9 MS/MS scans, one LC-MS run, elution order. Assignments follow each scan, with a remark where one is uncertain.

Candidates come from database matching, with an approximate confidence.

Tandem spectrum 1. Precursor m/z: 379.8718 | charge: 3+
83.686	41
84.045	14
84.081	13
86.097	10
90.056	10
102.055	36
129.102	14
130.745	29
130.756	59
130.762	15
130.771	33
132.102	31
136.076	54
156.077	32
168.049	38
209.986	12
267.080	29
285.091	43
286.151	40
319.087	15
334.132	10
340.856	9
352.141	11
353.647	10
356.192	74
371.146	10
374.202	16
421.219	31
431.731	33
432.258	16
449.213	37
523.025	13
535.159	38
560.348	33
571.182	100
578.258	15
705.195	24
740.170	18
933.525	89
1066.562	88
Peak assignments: 90.056 y1 +A; 432.258 y4 +RVS; 560.348 y5 +K; 286.151 b2 +RE; 449.213 b3 +Y; 578.258 b4 +E; 431.731 b6^2+ +KR; 421.219 a3; 374.202 precursor-NH3^3+; 84.045 Imm-E-H2O; 84.081 Imm-K-NH3; 102.055 Imm-E; 136.076 Imm-Y
Top candidate: REYEKRVSA (confidence 0.98)
Mods: none
Formula: C48H80N16O16
Precursor mass error: -0.2 ppm
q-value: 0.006

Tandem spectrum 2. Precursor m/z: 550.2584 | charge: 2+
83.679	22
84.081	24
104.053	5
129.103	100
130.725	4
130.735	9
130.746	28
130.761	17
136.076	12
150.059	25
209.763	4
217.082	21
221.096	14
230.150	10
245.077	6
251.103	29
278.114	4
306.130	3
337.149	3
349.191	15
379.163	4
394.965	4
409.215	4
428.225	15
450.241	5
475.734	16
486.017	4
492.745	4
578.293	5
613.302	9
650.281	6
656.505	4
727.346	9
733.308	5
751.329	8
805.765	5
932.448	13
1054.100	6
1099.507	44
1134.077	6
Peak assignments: 150.059 y1 +M; 221.096 y2 +A; 349.191 y3 +K; 450.241 y4 +T; 613.302 y5 +Y; 727.346 y6 +N; 428.225 y7^2+ +K; 492.745 y8^2+ +E; 245.077 b2 +DE; 650.281 b5 +KNY; 751.329 b6 +T; 475.734 b8^2+ +KA; 932.448 b8-H2O; 217.082 a2; 1099.507 precursor; 379.163 internal-NYT; 84.081 Imm-K-NH3; 104.053 Imm-M; 136.076 Imm-Y
Top candidate: DEKNYTKAM (confidence 0.99)
Mods: none
Formula: C46H74N12O17S
Precursor mass error: +0.6 ppm
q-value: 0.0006
Protein: Acireductone dioxygenase (ADI1, Q9BV57)
Position in protein: 138-146

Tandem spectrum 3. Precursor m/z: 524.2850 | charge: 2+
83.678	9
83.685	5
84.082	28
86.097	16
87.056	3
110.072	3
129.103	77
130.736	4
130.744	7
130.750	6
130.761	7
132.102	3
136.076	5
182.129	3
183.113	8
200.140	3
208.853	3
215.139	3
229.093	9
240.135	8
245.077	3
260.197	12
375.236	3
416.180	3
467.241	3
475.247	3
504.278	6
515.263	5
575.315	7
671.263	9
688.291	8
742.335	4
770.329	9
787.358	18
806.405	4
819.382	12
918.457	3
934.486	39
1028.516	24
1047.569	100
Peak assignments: none made
Top candidate: unassigned

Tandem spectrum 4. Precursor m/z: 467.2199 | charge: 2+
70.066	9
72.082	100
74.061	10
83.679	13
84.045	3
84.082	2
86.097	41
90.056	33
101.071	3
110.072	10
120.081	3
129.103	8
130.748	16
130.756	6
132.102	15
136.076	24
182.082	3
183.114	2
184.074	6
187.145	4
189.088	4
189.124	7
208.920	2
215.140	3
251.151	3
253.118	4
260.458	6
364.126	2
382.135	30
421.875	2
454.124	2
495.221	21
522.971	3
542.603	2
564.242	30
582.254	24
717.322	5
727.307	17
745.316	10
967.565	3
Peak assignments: 90.056 y1 +A; 189.124 y2 +V; 382.135 b3 +DEH; 495.221 b4 +I; 582.254 b5 +S; 745.316 b6 +Y; 364.126 b3-H2O; 564.242 b5-H2O; 727.307 b6-H2O; 717.322 a6; 251.151 internal-HI; 72.082 Imm-V; 84.045 Imm-E-H2O; 86.097 Imm-L/I; 110.072 Imm-H; 136.076 Imm-Y
Top candidate: DEHISYVA (confidence 0.90)
Mods: none
Formula: C41H60N10O15
Precursor mass error: +1.4 ppm
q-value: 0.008
Protein: Exocyst complex component 5 (EXOC5, O00471)
Position in protein: 100-107

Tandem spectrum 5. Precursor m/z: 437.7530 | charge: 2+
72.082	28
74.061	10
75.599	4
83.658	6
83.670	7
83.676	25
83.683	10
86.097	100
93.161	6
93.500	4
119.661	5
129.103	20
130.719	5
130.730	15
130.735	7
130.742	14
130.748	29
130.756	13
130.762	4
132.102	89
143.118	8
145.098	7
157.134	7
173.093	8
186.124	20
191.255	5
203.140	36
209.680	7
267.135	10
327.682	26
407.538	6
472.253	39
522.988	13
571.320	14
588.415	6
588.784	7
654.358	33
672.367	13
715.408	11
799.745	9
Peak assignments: none made
Top candidate: unknown

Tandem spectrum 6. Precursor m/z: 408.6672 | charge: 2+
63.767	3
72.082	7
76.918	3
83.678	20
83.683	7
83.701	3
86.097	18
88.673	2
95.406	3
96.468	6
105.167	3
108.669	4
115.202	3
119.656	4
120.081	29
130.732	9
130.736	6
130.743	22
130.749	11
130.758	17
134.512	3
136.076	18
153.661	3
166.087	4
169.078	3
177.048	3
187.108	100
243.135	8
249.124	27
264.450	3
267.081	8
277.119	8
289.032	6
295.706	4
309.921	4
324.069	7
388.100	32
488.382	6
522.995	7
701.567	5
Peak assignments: none made
Top candidate: no confident match

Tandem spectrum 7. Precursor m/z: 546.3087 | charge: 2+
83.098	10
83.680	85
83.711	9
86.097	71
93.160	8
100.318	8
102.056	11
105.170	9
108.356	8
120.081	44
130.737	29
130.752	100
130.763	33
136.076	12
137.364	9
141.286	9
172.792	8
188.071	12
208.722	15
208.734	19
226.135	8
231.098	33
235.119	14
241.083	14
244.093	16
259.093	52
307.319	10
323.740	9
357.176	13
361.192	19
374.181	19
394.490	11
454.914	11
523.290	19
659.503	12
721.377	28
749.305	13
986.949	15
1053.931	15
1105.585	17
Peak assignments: 523.290 y4; 244.093 b2 +NE; 357.176 b3 +I; 86.097 Imm-L/I; 102.056 Imm-E; 136.076 Imm-Y
Top candidate: NEIVLKVNY (confidence 0.30)

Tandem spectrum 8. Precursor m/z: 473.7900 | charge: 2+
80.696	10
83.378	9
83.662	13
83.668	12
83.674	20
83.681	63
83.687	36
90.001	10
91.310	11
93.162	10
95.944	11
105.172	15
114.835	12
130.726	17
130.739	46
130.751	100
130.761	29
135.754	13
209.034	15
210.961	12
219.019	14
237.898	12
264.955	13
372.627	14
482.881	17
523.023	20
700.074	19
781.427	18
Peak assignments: none made
Top candidate: no confident match

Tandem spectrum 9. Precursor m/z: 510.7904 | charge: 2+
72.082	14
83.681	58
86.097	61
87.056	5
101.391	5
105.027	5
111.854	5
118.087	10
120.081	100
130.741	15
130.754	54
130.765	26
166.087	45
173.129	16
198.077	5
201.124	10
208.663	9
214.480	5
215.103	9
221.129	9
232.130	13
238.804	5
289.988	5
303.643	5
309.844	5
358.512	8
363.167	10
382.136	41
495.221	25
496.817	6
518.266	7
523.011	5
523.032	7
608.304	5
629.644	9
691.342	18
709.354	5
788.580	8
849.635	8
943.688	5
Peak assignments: none made
Top candidate: not identified

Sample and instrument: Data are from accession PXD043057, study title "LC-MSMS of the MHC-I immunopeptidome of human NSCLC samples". The sample originates from Homo sapiens. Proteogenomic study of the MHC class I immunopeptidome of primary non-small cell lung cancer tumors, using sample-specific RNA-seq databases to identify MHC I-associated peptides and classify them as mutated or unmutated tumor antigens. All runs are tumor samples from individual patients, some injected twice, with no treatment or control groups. Sample conditions: material: lung tumor tissue; clinical group: non-small cell lung carcinoma; extract: MHC class I immunoprecipitation (W6/32), eluted peptides. Peptides analyzed as is, no protease digest. MS used: orbitrap.